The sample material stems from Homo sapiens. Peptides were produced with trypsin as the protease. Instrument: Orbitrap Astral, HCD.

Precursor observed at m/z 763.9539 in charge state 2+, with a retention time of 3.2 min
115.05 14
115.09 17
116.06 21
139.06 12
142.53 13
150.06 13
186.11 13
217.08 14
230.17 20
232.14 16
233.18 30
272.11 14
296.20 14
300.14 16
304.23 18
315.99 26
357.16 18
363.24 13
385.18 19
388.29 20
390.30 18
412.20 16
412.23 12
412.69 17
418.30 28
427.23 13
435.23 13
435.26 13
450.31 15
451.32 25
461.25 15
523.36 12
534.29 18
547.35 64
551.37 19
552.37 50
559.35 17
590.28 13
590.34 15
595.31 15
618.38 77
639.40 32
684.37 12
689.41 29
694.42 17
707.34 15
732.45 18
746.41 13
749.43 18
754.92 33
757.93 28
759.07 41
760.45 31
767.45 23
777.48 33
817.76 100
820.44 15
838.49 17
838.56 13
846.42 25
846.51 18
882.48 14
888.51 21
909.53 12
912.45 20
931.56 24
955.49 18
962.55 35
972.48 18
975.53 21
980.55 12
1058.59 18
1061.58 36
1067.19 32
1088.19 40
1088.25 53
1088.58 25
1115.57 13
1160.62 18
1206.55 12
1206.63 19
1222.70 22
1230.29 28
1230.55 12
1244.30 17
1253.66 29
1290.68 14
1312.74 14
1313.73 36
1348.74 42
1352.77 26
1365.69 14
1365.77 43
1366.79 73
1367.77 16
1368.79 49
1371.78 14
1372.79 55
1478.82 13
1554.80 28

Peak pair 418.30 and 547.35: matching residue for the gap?
The spacing of 129.05 matches glutamate (E), whose residue mass is 129.04.

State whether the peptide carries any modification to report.
Yes, the peptide has a TMTpro tag on the N-terminus and a TMTpro tag on K9.

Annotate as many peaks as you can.
390.30: a1+, 418.30: b1+, 451.32: y1+, 547.35: b2+, 552.37: y2+, 618.38: b3+, 639.40: y3+, 689.41: b4+, 732.45: a5+, 760.45: b5+, 767.45: y4+, 838.49: y5+, 888.51: b6+, 909.53: y6+, 962.55: y7-H2O+, 975.53: b7+, 980.55: y7+, 1058.59: b8-H2O+

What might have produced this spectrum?
  (tmtpro)-LEAAAQSTK(tmtpro) 99%

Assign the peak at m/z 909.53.
mz=909.53; ion=y6+; description=the last 6 residues (AAQSTK), charge 1+

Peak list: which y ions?
y1, y2, y3, y4, y5, y6 and y7.

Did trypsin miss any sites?
No site was missed.

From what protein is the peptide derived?
Plectin (PLEC, Q15149), residues 4601 to 4609.